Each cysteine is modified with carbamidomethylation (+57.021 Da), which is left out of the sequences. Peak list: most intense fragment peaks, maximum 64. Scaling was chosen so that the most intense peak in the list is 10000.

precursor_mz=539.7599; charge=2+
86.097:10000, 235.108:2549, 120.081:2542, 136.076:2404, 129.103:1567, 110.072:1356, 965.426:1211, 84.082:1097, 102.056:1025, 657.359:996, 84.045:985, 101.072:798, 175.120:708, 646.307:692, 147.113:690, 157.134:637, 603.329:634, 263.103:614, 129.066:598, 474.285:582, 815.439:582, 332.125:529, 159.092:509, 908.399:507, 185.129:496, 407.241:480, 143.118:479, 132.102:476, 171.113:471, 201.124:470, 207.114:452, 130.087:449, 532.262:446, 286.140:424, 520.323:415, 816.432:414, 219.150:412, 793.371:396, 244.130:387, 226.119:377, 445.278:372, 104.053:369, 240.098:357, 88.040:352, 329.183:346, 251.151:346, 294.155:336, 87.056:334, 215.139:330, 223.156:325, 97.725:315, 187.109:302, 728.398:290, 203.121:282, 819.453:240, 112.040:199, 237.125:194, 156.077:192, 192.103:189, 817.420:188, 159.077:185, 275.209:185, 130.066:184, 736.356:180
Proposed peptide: IGDFNGWNR, probability 90%
PTMs: none
Chemical formula: C48H67N15O14
Monoisotopic mass: 1077.4992 Da
Precursor mass error: +5.6 ppm
Backbone bonds with an ion: 6 of 8
Precursor neutral mass: 1077.505 Da
Order not shown by the fragments: G6-N8
Peak identities: 86.097 [imm(L/I)], 87.056 [imm(N)], 88.040 [imm(D)], 120.081 [imm(F)], 143.118 [a_2], 159.092 [imm(W)], 171.113 [b_2], 175.120 [y_1], 286.140 [b_3], 532.262 [y_4], 646.307 [y_5], 793.371 [y_6], 908.399 [y_7], 965.426 [y_8]

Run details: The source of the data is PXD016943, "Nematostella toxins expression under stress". Species: Nematostella vectensis. Conditions of this sample: material: whole polyps (3 females pooled); strain: North Carolina population; treatment: control (20 °C, normal conditions). The peptides result from digestion with trypsin. Data were collected with HCD fragmentation on Q Exactive.